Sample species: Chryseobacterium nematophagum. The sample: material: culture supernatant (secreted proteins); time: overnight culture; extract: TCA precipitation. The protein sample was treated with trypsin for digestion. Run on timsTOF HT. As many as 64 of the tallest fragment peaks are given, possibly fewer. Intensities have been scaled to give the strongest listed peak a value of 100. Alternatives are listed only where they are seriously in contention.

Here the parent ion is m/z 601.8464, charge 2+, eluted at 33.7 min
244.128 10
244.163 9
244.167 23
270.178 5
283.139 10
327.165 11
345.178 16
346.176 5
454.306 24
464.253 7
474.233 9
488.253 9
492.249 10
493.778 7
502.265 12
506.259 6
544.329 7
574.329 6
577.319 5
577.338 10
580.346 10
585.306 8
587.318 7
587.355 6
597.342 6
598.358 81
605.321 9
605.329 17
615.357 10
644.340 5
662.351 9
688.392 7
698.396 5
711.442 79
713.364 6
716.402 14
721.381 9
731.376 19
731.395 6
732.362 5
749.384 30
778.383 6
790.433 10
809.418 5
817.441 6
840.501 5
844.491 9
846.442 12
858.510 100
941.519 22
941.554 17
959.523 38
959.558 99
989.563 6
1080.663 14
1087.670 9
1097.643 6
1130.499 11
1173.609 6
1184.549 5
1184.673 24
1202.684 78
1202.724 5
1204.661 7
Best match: DKTFLGSPIPK
Certainty: very strong
Mods: none; Molecular formula: C56H91N13O16; Calculated mass: 1201.6707 Da; Precursor error: +6.3 ppm; Matched intensity: 73%; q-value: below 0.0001; Taxon: Chryseobacterium nematophagum; Measured neutral mass: 1201.678 Da
Matched peaks: {"y8": 858.510, "y9": 959.558, "y6": 598.358, "y7": 711.442, "prec": 1202.684, "b9": 959.523, "b7": 749.384, "y4": 454.306, "y2": 244.167, "b9-H2O": 941.519, "b7-H2O": 731.376, "b5": 605.329, "y9-H2O": 941.554, "b3": 345.178, "b8": 846.442, "b3-H2O": 327.165, "a5": 577.338, "b4": 492.249, "b2": 244.128, "y6-H2O": 580.346, "b4-H2O": 474.233, "y10": 1087.670, "b6": 662.351, "a4": 464.253, "y10^2": 544.329, "b5-H2O": 587.318, "b6-H2O": 644.340, "y8-H2O": 840.501, "b7-NH3": 732.362}